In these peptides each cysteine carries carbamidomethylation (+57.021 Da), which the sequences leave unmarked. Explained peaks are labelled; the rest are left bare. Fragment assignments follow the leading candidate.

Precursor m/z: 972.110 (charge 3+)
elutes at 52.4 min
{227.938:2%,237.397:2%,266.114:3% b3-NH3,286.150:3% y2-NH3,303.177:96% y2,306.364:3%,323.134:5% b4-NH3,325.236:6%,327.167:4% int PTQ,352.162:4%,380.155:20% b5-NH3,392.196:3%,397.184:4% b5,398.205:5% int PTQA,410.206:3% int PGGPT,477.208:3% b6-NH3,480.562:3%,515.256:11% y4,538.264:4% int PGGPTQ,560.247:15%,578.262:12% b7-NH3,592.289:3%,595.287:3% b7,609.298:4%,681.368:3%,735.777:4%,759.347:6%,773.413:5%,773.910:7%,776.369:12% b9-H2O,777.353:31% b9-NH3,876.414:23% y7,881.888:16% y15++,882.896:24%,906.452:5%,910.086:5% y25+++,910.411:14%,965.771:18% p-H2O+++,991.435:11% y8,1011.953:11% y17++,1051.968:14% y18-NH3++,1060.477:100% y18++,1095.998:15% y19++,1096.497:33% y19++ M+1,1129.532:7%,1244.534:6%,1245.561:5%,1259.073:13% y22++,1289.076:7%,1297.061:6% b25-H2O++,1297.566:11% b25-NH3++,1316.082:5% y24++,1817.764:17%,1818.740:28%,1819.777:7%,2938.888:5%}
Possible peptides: {"QGPGGPTQAPPYPGMNRTDDMMVPDQR via the M+1 peak": "90%"}
Modifications: none; Elemental formula: C121H189N37O41S3; Calculated monoisotopic mass: 2912.3004 Da; Source protein: AT-rich interactive domain-containing protein 1B (ARID1B, Q8NFD5); Protein positions: 1549-1575; Observed mass: 2913.308 Da (M+1 peak); Order not shown by the fragments: Q1-G2, P6-T7, P11-Y12, P13-D19, M21-V23, P24-D25, Q26-R27

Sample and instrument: The specimen is from Homo sapiens. Digestion protease: trypsin. Precursors were fragmented using HCD.